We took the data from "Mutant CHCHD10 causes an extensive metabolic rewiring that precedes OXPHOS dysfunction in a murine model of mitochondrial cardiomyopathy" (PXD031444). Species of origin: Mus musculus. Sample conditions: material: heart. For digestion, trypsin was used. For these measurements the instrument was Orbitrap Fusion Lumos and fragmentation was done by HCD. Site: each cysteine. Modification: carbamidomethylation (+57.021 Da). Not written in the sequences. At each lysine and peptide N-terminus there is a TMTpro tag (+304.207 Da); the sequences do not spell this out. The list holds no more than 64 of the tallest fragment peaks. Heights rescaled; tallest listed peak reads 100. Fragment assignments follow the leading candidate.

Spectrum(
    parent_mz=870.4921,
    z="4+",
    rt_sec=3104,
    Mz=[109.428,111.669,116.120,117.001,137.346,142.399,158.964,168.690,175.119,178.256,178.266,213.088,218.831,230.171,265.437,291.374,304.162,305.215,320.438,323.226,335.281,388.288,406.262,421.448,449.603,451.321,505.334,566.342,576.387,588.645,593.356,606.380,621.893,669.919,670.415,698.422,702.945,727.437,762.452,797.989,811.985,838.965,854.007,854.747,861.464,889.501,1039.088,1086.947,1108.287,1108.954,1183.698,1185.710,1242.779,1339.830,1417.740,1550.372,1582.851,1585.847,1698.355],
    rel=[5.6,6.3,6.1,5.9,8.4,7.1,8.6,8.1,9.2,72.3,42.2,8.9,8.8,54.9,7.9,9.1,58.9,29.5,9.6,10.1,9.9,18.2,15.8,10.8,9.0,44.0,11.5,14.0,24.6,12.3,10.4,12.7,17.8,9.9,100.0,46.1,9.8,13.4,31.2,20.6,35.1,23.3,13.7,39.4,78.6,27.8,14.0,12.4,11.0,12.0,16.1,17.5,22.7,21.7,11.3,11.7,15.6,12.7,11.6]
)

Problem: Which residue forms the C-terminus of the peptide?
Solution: It is lysine (K).

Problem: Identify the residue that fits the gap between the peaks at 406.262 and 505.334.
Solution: Taking the difference yields 99.072, in agreement with valine (V), residue mass 99.068.

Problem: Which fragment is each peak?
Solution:
mz,ion
451.321,y1
566.342,y2
1242.779,y5
621.893,y5 2+
1339.830,y6
670.415,y6 2+
727.437,y7 2+
406.262,b1
505.334,b2
606.380,b3
576.387,b5 2+
698.422,b7 2+
762.452,b8 2+
811.985,b9 2+
305.215,whole tag

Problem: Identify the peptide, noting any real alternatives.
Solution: TVTIKEDQVM(ox)QQNPPKFDK
Estimated confidence: 90%